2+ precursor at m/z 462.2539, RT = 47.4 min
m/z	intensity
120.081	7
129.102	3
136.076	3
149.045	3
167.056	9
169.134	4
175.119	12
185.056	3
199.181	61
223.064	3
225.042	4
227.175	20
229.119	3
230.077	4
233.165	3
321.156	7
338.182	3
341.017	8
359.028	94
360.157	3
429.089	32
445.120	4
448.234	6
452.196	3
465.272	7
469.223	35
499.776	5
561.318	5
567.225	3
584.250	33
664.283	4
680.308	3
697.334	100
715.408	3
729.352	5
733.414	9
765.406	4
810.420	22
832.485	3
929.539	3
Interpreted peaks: 136.076 [Imm-Y], 175.119 [y1], 199.181 [a2], 227.175 [b2], 229.119 [int(LD)], 321.156 [y2-NH3], 338.182 [y2], 360.157 [int(LDM)], 452.196 [y3-NH3], 469.223 [y3], 567.225 [y4-NH3], 584.250 [y4], 680.308 [y5-NH3], 697.334 [y5], 810.420 [y6]
Interpretation: LLLDMYR (good, 90%); or IILDMYR (speculative, 10%)
PTMs: none
Monoisotopic mass: 922.4946 Da
Precursor mass error: -1.5 ppm
Backbone bonds with an ion: 6 of 6
Order taken from the database: none

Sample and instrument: The sample was prepared from Homo sapiens. Enzymatic digestion was performed using trypsin. Fragmentation mode: HCD.